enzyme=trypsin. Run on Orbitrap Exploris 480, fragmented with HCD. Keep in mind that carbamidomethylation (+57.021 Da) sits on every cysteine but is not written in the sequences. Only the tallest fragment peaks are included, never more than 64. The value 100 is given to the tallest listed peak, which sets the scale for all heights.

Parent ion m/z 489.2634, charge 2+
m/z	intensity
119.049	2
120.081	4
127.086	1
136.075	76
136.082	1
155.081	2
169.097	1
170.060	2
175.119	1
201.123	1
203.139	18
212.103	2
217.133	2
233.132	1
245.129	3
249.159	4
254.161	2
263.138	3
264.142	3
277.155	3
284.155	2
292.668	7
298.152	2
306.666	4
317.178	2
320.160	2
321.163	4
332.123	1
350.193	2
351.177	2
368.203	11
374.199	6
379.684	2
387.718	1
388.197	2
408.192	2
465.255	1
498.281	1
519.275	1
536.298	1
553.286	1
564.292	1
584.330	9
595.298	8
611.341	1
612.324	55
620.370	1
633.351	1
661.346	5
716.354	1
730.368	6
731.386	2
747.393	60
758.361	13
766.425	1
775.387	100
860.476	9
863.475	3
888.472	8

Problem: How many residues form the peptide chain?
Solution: 8 residues.

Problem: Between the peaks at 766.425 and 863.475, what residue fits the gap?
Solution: The two peaks differ by 97.050; this matches proline (P), residue mass 97.053.

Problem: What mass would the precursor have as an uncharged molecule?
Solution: Taking the proton mass 1.00728 off the m/z and then multiplying by 2 gives 976.512 Da.

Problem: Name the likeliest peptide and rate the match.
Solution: NPRPFYLA
ID confidence: very strong

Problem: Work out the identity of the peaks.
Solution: y2 203.139, y6 766.425, y7 863.475, b2 212.103, b3 368.203, b4 465.255, b4++ 233.132, b5 612.324, b5++ 306.666, b6 775.387, b6++ 388.197, b7 888.472, b3-H2O 350.193, b3-NH3 351.177, b5-NH3 595.298, b5-NH3++ 298.152, b6-NH3 758.361, b6-NH3++ 379.684, a5 584.330, a6 747.393, a7 860.476, int PF-CO 217.133, int PF 245.129, int YL-CO 249.159, int PR 254.161, int YL 277.155, int PFY 408.192, int PRPF 498.281, int RPFY 564.292, int PRPFY 661.346, Imm-F 120.081, Imm-Y 136.075

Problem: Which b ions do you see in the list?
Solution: b2, b3, b4, b5, b6 and b7.

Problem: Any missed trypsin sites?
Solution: Zero.

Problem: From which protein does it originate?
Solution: Cruciferin BnC1 (BnC1, P33523, Brassica napus), residues 214 to 221 (not unique: other genes encoding it, 11).